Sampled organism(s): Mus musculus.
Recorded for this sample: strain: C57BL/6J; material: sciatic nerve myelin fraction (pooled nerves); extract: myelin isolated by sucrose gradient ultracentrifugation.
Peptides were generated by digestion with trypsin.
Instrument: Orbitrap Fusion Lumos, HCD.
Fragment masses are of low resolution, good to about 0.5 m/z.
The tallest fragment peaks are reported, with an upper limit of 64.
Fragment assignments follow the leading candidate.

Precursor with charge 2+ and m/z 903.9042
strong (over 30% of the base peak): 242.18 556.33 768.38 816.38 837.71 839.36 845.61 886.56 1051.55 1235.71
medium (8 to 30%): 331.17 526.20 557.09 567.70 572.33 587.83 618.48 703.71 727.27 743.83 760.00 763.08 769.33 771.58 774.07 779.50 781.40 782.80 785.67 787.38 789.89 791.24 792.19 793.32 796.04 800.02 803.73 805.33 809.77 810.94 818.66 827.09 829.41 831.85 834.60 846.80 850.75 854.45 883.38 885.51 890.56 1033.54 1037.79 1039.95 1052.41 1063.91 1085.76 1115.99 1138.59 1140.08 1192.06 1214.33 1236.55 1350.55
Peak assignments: y13 1235.71, y8 768.38, b2 242.18, y11 1051.55, b5 572.33, y14 1350.55, y8 iso1 769.33, y13++ 618.48, y13 iso1 1236.55, y9 883.38, y11 iso1 1052.41, y12 1138.59
First choice: LQSQDPSPAN[Deamidated]GSSSESSK (75%)
Measured neutral mass: 1805.794 Da